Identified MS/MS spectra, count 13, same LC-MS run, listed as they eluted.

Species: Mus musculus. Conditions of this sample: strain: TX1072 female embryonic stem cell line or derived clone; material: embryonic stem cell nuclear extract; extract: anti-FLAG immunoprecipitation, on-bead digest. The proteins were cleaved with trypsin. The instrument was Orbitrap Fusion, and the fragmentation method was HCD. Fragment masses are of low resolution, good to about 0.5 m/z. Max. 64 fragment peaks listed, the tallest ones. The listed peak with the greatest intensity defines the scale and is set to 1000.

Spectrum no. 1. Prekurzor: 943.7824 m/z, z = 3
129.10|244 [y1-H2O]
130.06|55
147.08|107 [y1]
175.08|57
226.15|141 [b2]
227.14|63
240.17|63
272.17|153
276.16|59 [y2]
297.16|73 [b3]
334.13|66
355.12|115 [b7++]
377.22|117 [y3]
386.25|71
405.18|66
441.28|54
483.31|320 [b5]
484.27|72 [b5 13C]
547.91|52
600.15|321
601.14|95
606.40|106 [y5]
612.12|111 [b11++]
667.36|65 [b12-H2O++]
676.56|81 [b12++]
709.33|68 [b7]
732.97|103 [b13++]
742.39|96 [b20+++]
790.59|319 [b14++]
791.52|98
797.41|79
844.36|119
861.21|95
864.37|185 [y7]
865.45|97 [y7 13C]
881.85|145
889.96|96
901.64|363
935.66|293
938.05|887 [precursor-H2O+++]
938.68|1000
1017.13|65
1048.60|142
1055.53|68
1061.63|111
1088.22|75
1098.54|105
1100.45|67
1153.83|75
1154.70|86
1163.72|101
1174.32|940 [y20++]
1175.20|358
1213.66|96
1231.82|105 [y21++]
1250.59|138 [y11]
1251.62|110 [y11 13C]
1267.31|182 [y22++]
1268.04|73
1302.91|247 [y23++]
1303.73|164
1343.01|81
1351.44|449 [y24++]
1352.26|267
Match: KPAADPEERIDEIDGTEVEETQTEK (0.99)

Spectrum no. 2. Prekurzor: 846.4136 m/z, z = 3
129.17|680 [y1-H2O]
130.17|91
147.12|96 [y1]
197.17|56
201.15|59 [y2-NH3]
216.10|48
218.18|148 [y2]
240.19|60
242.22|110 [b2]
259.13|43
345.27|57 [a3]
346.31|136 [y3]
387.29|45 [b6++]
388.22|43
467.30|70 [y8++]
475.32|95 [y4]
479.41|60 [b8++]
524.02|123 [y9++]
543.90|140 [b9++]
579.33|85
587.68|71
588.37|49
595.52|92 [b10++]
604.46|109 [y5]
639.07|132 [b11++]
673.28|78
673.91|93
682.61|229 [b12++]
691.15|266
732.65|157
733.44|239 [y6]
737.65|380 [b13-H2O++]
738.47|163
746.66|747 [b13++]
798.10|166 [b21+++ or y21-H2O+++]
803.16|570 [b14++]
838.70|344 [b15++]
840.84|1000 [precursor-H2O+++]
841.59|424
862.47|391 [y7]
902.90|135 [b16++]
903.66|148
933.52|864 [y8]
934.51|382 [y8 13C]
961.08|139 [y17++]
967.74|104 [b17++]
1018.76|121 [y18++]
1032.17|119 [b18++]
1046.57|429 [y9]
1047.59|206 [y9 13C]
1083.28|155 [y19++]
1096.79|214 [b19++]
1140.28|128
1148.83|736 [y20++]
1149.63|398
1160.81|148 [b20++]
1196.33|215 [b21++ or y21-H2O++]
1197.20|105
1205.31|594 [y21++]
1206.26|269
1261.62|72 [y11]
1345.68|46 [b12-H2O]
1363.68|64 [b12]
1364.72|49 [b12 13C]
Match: KLMEDRIAECSSQLAEEEEKAK (0.99)

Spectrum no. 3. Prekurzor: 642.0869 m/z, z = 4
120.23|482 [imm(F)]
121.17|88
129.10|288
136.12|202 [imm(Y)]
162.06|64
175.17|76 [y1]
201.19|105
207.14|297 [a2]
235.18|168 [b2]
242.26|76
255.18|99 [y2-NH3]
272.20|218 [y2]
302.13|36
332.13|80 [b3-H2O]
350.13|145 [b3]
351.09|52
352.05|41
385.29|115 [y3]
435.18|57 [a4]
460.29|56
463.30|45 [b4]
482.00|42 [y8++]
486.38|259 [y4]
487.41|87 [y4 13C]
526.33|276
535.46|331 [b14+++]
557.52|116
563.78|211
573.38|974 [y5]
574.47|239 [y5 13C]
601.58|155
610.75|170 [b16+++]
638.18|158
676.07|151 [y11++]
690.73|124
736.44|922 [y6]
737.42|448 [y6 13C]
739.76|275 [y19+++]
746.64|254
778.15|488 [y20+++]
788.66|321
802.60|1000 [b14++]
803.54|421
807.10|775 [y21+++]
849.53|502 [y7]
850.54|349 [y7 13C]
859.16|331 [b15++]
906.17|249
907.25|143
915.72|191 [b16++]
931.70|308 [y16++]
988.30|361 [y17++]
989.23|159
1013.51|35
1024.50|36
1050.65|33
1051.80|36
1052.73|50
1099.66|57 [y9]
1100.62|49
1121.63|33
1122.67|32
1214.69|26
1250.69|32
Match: FSDLKLNGPQDHNHLLYSTIPR (0.99)

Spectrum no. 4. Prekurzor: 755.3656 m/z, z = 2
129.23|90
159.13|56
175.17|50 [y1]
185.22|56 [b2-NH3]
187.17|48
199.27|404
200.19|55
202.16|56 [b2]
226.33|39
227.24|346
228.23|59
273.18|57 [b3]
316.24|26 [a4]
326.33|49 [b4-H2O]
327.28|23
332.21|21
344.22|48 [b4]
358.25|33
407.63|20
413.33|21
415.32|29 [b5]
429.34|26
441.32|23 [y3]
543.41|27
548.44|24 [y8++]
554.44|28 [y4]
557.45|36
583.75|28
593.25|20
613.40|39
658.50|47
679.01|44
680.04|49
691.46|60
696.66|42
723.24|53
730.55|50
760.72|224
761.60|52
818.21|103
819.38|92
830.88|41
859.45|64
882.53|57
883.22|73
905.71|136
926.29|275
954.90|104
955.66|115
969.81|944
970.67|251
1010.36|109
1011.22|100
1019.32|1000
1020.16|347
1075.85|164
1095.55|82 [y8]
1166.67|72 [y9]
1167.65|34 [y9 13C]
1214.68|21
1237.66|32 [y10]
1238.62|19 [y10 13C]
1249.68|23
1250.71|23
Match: SNAAAYLQHLCYR (0.90)

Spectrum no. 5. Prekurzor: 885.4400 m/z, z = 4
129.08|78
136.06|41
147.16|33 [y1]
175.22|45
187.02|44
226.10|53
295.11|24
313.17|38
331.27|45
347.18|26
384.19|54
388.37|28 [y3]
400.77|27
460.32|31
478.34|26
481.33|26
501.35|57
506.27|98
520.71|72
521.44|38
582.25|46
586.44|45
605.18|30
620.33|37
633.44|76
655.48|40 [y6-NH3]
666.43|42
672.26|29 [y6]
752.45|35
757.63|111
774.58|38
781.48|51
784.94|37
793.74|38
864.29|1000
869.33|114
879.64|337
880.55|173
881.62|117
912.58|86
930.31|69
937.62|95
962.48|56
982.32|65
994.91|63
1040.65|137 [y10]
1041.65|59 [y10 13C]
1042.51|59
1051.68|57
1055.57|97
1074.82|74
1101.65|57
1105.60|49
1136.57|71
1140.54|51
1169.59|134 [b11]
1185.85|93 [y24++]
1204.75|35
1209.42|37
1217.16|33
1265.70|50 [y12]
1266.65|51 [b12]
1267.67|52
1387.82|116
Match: SHTPNPASFMVPPSASTPANNPAPQPPSSGQVIQK (0.90)

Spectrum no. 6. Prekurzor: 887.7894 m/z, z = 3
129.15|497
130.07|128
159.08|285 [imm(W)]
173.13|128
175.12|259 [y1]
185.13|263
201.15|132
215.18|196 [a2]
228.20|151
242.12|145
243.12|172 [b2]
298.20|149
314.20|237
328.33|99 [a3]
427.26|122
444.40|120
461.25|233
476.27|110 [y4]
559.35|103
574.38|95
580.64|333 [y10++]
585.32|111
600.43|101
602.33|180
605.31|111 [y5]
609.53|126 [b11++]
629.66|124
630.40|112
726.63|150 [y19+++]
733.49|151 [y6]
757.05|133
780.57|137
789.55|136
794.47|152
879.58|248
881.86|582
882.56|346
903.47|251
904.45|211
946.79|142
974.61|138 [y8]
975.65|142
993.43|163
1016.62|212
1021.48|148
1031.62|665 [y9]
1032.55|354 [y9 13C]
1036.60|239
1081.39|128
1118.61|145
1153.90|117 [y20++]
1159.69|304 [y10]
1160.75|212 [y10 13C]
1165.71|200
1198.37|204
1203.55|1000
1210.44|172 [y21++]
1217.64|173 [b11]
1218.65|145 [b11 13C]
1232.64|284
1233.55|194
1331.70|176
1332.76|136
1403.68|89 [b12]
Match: ELIEGSRDDTTWVKGQLQELSTR (0.99)

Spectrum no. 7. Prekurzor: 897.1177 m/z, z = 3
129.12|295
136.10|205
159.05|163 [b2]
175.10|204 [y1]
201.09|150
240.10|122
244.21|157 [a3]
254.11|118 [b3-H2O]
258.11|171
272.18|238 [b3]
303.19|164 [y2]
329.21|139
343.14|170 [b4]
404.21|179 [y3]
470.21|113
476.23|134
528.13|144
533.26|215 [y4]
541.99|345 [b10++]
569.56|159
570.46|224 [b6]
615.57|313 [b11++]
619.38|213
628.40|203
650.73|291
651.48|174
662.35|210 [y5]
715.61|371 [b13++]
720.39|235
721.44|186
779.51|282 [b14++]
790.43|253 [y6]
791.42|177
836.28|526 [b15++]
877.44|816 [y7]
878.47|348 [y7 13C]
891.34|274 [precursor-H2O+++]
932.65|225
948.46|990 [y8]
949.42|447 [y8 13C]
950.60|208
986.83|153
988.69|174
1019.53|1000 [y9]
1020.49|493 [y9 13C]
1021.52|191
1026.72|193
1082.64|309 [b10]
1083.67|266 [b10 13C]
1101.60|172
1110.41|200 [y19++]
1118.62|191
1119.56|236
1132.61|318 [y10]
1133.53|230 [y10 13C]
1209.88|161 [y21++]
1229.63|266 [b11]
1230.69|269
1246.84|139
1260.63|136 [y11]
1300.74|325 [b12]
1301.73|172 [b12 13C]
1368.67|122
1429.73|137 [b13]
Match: ASLAQVVRQEFAEQLAASQEETQR (0.90)

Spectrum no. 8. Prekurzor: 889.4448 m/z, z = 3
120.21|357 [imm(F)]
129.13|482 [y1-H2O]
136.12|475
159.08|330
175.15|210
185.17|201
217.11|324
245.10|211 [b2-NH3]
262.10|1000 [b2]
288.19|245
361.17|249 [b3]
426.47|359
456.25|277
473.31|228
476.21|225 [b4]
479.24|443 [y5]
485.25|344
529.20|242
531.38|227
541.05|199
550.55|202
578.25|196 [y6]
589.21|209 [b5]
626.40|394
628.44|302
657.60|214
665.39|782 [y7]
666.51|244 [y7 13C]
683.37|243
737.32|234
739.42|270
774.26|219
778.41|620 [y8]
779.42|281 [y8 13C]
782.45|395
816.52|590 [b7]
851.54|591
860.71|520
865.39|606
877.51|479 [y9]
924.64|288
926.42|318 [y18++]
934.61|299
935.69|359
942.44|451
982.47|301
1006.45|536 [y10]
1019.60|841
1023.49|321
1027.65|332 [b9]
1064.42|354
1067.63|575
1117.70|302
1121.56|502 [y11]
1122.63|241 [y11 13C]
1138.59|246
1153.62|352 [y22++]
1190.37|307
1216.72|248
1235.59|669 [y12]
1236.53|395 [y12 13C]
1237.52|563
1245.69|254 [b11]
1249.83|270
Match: FNVDLKVPNAM(+15.99)SVNDEVLSVTACGK (0.99)

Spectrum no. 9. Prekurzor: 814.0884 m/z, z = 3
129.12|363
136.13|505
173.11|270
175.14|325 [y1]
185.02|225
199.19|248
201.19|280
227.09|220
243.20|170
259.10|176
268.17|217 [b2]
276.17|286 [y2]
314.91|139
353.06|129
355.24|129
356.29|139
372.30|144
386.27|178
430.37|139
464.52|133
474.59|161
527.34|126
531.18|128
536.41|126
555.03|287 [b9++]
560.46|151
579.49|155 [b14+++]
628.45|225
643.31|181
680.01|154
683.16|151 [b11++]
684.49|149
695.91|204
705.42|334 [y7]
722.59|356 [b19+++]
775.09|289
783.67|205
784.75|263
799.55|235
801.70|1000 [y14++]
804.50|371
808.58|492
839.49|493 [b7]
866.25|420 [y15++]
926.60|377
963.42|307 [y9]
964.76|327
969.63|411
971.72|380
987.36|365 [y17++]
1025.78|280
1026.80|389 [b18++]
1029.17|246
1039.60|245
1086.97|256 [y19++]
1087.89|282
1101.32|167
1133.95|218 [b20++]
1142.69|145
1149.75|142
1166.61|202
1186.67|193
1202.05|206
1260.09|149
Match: (-17.03)-QRAELEELRQQLEESSAALTR (0.99)

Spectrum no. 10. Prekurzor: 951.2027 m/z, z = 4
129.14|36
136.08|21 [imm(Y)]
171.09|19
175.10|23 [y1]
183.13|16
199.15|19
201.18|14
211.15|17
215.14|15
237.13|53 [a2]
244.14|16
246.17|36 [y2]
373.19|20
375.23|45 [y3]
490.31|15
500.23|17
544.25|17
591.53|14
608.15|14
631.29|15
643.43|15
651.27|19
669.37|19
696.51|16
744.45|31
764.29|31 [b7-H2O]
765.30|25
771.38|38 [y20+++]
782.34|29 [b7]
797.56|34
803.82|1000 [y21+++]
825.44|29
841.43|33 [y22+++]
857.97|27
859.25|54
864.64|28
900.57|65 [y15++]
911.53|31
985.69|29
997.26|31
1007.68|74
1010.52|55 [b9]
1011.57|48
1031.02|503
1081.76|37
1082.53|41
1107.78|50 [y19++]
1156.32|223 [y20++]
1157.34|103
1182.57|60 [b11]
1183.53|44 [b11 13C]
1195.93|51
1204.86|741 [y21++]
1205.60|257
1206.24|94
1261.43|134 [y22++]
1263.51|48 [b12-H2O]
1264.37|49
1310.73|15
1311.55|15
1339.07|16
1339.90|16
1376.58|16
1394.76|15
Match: TYSSDDILDDGVLPPTVTLSETSYQSERLEDEAR (0.90)

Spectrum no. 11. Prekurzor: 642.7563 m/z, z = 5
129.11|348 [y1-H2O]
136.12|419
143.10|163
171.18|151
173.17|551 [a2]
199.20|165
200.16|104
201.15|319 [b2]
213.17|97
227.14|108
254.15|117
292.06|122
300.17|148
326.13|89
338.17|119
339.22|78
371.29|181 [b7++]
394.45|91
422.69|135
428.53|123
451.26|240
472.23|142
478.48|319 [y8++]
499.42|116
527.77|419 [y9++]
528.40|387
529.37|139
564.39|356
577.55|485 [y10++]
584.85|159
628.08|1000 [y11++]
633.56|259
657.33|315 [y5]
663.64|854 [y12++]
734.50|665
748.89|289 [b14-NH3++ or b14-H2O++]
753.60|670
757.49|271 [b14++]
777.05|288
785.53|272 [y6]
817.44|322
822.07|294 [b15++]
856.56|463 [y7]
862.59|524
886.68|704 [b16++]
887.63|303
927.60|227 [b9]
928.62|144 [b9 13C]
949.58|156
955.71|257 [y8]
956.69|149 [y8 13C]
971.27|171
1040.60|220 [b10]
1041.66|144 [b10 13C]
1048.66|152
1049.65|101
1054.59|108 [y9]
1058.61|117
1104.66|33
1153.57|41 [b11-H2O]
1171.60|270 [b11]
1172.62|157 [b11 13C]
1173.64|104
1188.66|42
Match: SILRVDGDALMKDVEEIATVVVAKPRQEK (0.99)

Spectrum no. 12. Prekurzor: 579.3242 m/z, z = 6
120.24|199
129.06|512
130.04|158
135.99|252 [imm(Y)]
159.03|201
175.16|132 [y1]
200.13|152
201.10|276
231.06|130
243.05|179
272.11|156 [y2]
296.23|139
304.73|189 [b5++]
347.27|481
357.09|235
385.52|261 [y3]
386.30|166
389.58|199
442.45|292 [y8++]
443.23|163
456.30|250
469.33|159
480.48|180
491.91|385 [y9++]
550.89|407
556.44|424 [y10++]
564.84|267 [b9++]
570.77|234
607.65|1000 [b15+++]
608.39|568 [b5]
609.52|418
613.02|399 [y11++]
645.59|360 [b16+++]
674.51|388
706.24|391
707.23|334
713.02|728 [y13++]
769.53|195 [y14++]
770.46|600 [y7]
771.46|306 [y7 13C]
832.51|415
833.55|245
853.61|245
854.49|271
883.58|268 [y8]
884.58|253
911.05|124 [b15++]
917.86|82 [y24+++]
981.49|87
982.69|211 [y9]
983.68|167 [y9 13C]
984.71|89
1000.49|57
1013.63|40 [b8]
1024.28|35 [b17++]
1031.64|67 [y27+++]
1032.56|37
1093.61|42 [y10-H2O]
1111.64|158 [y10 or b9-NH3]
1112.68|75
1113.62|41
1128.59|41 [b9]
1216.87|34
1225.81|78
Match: KHINDLYEDLRDGHNLISLLEVLSGIKLPR (0.99)

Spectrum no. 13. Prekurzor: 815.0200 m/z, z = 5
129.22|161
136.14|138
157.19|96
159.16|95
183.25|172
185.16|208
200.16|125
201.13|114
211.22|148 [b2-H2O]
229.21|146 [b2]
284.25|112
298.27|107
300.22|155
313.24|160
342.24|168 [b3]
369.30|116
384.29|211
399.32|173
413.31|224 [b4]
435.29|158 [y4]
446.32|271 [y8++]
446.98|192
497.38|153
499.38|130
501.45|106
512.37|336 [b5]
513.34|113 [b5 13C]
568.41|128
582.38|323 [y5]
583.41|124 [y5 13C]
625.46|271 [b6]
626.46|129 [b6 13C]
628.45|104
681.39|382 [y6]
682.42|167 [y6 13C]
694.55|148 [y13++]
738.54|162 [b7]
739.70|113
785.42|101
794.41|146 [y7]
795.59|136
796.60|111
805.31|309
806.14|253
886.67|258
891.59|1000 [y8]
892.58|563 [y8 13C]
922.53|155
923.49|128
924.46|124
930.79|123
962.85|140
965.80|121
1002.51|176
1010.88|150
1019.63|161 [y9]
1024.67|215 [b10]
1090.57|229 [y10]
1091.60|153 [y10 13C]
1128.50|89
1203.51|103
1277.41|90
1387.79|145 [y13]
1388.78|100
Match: IDLAVLLGKTPSSMENDSSNLDPSQAPSLAQPLVFSNSK (0.99)